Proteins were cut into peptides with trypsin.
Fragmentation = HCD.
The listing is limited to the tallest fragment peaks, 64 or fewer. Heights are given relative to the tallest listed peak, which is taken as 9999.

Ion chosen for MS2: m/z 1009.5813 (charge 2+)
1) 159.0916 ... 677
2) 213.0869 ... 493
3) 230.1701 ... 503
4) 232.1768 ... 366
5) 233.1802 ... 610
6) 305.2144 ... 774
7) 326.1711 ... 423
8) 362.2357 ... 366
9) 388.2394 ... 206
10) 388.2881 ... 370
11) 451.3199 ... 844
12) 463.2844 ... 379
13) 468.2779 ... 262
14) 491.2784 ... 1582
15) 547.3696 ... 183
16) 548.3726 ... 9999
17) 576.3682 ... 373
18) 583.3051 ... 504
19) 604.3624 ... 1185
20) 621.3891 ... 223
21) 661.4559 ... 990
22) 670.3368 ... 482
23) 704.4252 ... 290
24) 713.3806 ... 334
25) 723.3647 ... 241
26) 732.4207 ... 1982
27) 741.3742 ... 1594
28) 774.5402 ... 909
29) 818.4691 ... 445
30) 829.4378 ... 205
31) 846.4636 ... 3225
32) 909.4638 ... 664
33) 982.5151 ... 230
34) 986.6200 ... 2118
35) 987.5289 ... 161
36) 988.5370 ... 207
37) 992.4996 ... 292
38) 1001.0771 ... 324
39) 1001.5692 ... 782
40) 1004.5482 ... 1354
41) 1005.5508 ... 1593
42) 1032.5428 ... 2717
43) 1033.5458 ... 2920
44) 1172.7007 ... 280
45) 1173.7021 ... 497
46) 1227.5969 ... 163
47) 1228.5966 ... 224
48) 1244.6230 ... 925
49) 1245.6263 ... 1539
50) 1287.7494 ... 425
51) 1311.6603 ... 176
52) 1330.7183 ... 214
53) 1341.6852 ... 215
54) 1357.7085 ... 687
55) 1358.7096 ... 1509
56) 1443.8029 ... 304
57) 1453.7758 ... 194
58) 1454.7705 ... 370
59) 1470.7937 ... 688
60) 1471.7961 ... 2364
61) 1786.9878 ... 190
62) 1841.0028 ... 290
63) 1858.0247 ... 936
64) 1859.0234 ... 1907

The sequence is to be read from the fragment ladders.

Precursor at m/z 1009.5813 and 2+, hence neutral mass 2017.148 Da.

y-ion ladder, read starting at the C-terminus, from H2O plus a proton (19.018):
y1 451.3199: +432.3021 = K(+304.21)
y2 548.3726: +97.0527 = P
y3 661.4559: +113.0833 = L/I
y4 774.5402: +113.0843 = L/I
y6 986.6200: +212.0798 = possibly D + P
y7 1172.7007: +186.0807 = W
Step from the final y ion to the whole peptide (MH+): 845.45 = a gap that this step does not resolve

b ladder (N-terminus first), start = proton (1.007):
b1 362.2357: +361.2284 = G with the terminal +304.21
b2 491.2784: +129.0427 = E
b3 604.3624: +113.0840 = L/I
b4 732.4207: +128.0583 = Q
b5 846.4636: +114.0429 = N
b6 1032.5428: +186.0792 = W
b8 1244.6230: +212.0802 = possibly D + P
b9 1357.7085: +113.0855 = L/I
b10 1470.7937: +113.0852 = L/I
MH+ minus water minus the last b ion: 529.35 = possibly K(+304.21) + P

Reading, N- to C-terminus: (tmtpro)-GELQNW[gap 212.0802]LLPK(tmtpro) (unresolved stretches are given as masses). Any L could be I.

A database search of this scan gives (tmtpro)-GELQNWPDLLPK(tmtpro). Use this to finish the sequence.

Gap 212.0802 -> PD (212.080)
Calculated mass 2017.149 Da; observed 2017.148 Da.

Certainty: 0.99
Annotated peaks: 548.3726 y2, 846.4636 b5, 1033.5458 b6 isotope, 1032.5428 b6, 986.6200 y6, 732.4207 b4, 1005.5508 a6 isotope, 491.2784 b2, 1004.5482 a6, 604.3624 b3, 661.4559 y3, 1244.6230 b8, 774.5402 y4, 451.3199 y1, 305.2144 cleaved tag, 1470.7937 b10, 1357.7085 b9, 159.0916 imm W, 213.0869 int. PD, 818.4691 a5, 326.1711 int. PDL, 463.2844 a2, 576.3682 a3, 362.2357 b1, 1001.0771 prec-NH3^2+, 704.4252 a4, 1172.7007 y7, 1228.5966 b8-NH3 isotope, 829.4378 b5-NH3, 1453.7758 b10-NH3, 1227.5969 b8-NH3